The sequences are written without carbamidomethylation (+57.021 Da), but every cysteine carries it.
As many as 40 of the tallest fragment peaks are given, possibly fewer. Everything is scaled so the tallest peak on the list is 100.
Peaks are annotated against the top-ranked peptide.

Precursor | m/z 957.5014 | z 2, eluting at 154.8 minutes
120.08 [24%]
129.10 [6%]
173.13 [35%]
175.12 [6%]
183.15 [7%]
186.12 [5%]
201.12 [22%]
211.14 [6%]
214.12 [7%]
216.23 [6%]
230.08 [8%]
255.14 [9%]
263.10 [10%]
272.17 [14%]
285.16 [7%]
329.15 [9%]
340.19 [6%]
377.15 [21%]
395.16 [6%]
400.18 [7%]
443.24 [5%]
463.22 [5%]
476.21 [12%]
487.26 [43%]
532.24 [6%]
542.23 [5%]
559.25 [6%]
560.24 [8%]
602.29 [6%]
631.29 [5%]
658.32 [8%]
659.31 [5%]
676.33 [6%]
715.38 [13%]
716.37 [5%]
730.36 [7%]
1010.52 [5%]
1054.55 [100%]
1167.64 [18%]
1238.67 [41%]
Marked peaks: y1 +R (175.12) | y2 +P (272.17) | y4 +NT (487.26) | y5 +D (602.29) | y6 +L (715.38) | y9 +PLE (1054.55) | y10 +L (1167.64) | y11 +A (1238.67) | b2 +TV (201.12) | b4 +FD (463.22) | b6 +NV (676.33) | y2-NH3 (255.14) | b5-H2O (559.25) | b5-NH3 (560.24) | b6-H2O (658.32) | b6-NH3 (659.31) | a2 (173.13) | int(LP-CO) (183.15) | int(NV-CO) (186.12) | int(LP) (211.14) | int(NV) (214.12) | int(DN) (230.08) | int(FD) (263.10) | int(NVA) (285.16) | int(DNV) (329.15) | int(PLE) (340.19) | int(FDN) (377.15) | int(DNVA) (400.18) | int(VFDN) (476.21) | imm F (120.08)
Call: TVFDNVALPLELDNTPR (confident)
Molecular formula: C85H136N22O28; Calculated monoisotopic mass: 1912.9894 Da; Precursor error: -0.6 ppm; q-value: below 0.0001; Source protein: D-methionine ABC transporter, ATP-binding protein (metN, B4F244); Residues: 98-114; Organism: Proteus mirabilis

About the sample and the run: The study's record names Candida albicans and Proteus mirabilis HI4320. The study asks why coinfection of enterocytes with Candida albicans and Proteus mirabilis causes more host cell damage than either microbe alone. For proteomics, P. mirabilis was grown in plain cell culture medium (KBM) or in Candida-conditioned KBM (CCM) for 5 h. Bacterial pellets (proteome) and supernatants (secretome) were analysed to compare hemolysin HpmA abundance. Sample details: strain: HI4320; medium: KBM cell culture medium; treatment: none (unconditioned medium); time: 5 h. The proteins underwent trypsin digestion. Acquisition instrument: Q Exactive HF.